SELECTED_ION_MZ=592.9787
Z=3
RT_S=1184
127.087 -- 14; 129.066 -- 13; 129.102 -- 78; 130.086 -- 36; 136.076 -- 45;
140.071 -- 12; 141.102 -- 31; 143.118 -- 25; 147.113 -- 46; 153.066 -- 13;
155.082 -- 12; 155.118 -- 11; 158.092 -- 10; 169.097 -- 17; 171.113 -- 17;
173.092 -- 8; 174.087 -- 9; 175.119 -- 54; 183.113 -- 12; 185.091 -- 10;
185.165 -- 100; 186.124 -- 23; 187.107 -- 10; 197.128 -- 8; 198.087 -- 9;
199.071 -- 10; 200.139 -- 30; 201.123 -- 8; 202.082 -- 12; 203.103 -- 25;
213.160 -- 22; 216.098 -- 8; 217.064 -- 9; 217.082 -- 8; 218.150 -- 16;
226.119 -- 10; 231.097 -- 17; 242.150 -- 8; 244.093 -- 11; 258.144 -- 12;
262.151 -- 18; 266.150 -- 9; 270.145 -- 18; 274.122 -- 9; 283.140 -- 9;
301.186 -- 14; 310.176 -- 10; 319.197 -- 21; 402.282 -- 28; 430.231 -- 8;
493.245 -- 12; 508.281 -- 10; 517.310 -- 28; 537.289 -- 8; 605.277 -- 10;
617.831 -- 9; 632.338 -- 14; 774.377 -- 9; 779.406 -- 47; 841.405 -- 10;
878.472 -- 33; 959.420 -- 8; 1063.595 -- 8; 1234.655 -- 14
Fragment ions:
y1-NH3	158.092
y1	175.119
a2	185.165
b2	213.160
b3-NH3	310.176
y3	402.282
y4	517.310
y10++	617.831
y5	632.338
y13-NH3++	774.377
y6	779.406
y7	878.472
y8	1063.595
y10	1234.655
Leading candidate: IVNSEGNK[+57.0215]VFDDKVR
Estimated confidence: 0.90
Modifications: carbamidomethylation on K8
Molecular formula: C76H125N23O26
Precursor mass error: -1.3 ppm
Backbone bonds with an ion: 9 of 14
Order taken from the database: I1-V2, N3-E5, G6-N7, K13-V14

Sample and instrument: Proteins were proteolysed with trypsin. Peptide fragmentation: HCD.